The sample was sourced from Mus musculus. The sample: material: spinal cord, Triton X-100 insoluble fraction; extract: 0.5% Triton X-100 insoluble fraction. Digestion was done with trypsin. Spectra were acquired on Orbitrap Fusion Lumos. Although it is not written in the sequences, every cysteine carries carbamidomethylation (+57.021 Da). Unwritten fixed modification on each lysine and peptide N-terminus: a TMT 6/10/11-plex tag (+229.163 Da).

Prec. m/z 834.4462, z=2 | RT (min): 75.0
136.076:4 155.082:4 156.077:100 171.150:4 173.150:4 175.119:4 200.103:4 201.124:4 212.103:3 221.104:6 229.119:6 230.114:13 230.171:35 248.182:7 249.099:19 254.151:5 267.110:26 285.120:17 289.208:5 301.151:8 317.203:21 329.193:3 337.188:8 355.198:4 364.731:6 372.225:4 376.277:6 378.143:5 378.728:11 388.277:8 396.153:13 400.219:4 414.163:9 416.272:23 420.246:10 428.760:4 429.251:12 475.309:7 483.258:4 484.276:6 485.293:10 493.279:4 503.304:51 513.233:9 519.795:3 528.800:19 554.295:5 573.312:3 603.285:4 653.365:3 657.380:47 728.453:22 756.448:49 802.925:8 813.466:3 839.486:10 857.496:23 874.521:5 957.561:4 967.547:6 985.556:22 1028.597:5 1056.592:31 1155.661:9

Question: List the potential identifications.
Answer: SVSPGVTQAVVEEH [almost certain]

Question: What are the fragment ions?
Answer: 156.077 y1 | 285.120 y2 | 414.163 y3 | 513.233 y4 | 317.203 b1 | 416.272 b2 | 503.304 b3 | 657.380 b5 | 756.448 b6 | 857.496 b7 | 985.556 b8 | 1056.592 b9 | 1155.661 b10 | 267.110 y2-H2O | 396.153 y3-H2O | 485.293 b3-H2O | 839.486 b7-H2O | 967.547 b8-H2O | 289.208 a1 | 388.277 a2 | 475.309 a3 | 728.453 a6 | 957.561 a8 | 1028.597 a9 | 155.082 PG internal | 200.103 QA internal | 201.124 VT internal | 212.103 TQ-H2O internal | 229.119 VE internal | 230.114 TQ internal | 254.151 PGV internal | 301.151 TQA internal | 355.198 PGVT internal | 400.219 VTQA internal | 483.258 PGVTQ internal | 554.295 PGVTQA internal | 230.171 tag ion

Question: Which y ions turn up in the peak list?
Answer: y1, y2, y3 and y4.

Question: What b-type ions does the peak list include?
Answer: b1, b2, b3, b5, b6, b7, b8, b9 and b10.

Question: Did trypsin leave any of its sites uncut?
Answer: There are none.

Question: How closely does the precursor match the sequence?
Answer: We calculate m/z 834.4437, so the error is +3.0 ppm.